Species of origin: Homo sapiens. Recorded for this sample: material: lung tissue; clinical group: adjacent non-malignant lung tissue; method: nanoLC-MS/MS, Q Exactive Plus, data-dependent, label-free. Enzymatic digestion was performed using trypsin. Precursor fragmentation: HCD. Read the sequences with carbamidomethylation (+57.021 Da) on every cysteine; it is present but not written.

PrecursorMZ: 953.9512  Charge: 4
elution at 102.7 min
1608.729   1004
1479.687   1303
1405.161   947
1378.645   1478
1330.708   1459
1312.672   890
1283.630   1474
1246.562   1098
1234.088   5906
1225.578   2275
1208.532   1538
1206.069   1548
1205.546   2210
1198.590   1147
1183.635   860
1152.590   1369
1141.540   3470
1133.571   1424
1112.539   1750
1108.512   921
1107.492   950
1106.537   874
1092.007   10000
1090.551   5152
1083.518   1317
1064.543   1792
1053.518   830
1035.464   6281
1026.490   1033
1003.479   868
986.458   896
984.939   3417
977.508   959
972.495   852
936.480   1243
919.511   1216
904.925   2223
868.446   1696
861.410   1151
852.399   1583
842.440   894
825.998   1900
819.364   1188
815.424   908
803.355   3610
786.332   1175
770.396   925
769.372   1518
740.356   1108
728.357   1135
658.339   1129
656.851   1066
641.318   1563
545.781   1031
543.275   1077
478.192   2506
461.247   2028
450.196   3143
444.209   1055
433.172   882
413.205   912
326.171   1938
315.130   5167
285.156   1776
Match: AENYPEVSIDQVGQVLTCSLETGLTCKNEDQTGR with an M+1 precursor [0.90]
Mods: only the fixed ones; Formula: C157H255N45O61S2; Theoretical neutral mass: 3810.7676 Da; Intensity explained: 64%; Bond coverage: 19 of 33
Fragment annotation:
  461.25 y(4)
  819.36 y(7)
  1107.49 y(9)
  1208.53 y(10)
  1378.65 y(12)
  1479.69 y(13)
  740.36 y(13) 2+
  1608.73 y(14)
  861.41 y(15) 2+
  904.93 y(16) 2+
  984.94 y(17) 2+
  1035.46 y(18) 2+
  1092.01 y(19) 2+
  1141.54 y(20) 2+
  1234.09 y(22) 2+
  1283.63 y(23) 2+
  1405.16 y(25) 2+
  315.13 b(3)
  478.19 b(4)
  803.36 b(7)
  1003.48 b(9)
  1246.56 b(11)
  852.40 y(15)-H2O 2+
  1225.58 y(22)-NH3 2+
  786.33 b(7)-NH3
  986.46 b(9)-NH3
  450.20 a(4)
  285.16 QVG internal
  326.17 PEV internal
  413.21 PEVS internal
  444.21 SIDQ internal
  641.32 PEVSID internal